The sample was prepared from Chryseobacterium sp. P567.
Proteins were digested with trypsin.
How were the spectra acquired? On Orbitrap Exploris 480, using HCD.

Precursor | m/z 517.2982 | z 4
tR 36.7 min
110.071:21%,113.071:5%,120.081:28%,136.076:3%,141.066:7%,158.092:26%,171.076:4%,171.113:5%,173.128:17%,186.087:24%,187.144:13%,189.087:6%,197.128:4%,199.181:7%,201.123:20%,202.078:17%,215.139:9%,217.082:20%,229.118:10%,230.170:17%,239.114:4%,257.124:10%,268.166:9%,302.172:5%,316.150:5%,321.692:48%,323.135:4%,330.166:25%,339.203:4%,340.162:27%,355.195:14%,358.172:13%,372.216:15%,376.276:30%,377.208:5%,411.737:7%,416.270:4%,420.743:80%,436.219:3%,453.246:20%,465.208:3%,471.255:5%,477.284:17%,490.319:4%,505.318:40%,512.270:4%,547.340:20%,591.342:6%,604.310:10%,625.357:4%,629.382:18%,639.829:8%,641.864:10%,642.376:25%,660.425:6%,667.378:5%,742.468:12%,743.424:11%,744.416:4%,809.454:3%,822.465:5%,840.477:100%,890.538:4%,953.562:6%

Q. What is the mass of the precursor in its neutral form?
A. It comes to 2065.164 Da, via (m/z − 1.00728) × 4.

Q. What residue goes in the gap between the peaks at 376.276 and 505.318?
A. Subtraction gives 129.042, which matches the residue mass of glutamate (E) (129.043).

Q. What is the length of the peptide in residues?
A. Residues: 17.

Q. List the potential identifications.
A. NAATILTVTDIIPTHEK[TMT6plex] [very strong, 99%]

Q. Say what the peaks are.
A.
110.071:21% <imm H>,113.071:5% <n/a>,120.081:28% <n/a>,136.076:3% <n/a>,141.066:7% <n/a>,158.092:26% <a2>,171.076:4% <n/a>,171.113:5% <n/a>,173.128:17% <int(TV-CO)>,186.087:24% <b2>,187.144:13% <int(TI-CO)>,189.087:6% <int(TD-CO)>,197.128:4% <int(TI-H2O)>,199.181:7% <n/a>,201.123:20% <int(TV)>,202.078:17% <n/a>,215.139:9% <int(TI)>,217.082:20% <int(TD)>,229.118:10% <int(DI)>,230.170:17% <cleaved tag>,239.114:4% <b3-H2O>,257.124:10% <b3>,268.166:9% <n/a>,302.172:5% <int(TVT)>,316.150:5% <int(VTD)>,321.692:48% <y3++>,323.135:4% <n/a>,330.166:25% <int(TDI)>,339.203:4% <n/a>,340.162:27% <b4-H2O>,355.195:14% <n/a>,358.172:13% <b4>,372.216:15% <y4++>,376.276:30% <y1>,377.208:5% <n/a>,411.737:7% <y5-H2O++>,416.270:4% <n/a>,420.743:80% <y5++>,436.219:3% <n/a>,453.246:20% <b5-H2O>,465.208:3% <int(PTHE)>,471.255:5% <b5>,477.284:17% <y6++>,490.319:4% <n/a>,505.318:40% <y2>,512.270:4% <n/a>,547.340:20% <n/a>,591.342:6% <y8++>,604.310:10% <n/a>,625.357:4% <y3-NH3>,629.382:18% <n/a>,639.829:8% <n/a>,641.864:10% <y9++>,642.376:25% <y3>,660.425:6% <n/a>,667.378:5% <b7-H2O>,742.468:12% <n/a>,743.424:11% <y4>,744.416:4% <n/a>,809.454:3% <n/a>,822.465:5% <y5-H2O>,840.477:100% <y5>,890.538:4% <n/a>,953.562:6% <y6>